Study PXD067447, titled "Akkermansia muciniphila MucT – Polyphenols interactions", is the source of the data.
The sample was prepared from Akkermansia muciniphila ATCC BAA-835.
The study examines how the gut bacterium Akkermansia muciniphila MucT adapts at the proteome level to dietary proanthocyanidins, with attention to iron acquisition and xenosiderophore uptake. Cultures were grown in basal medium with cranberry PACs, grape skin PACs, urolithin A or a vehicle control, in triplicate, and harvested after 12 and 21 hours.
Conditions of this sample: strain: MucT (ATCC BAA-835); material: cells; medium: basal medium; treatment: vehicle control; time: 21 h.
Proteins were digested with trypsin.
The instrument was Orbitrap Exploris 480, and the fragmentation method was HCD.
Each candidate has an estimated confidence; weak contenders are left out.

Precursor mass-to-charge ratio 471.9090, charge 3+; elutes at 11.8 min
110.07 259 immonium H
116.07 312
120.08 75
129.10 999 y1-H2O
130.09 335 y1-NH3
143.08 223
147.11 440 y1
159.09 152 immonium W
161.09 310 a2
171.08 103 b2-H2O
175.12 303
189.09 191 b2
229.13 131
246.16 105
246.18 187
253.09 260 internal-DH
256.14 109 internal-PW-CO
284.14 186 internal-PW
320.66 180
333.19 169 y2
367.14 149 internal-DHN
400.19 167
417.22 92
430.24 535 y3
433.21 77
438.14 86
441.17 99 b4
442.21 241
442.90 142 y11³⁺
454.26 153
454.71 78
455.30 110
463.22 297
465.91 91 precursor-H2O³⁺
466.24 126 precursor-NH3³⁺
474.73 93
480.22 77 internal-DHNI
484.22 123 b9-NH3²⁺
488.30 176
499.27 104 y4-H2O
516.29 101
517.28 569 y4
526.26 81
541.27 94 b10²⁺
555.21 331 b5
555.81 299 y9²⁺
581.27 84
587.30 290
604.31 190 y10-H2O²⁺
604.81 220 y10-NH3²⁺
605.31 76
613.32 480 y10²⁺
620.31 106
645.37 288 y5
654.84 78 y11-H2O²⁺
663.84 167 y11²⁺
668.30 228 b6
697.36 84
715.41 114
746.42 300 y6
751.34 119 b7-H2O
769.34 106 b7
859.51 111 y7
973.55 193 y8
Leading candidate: STDHNITKSPWK [0.99]
Mods: none | Calculated monoisotopic mass: 1412.7048 Da | Precursor mass error: +0.2 ppm | Explained intensity: 68% | Backbone bonds with an ion: 11 of 11 | Organism: Akkermansia muciniphila | Order not shown by the fragments: none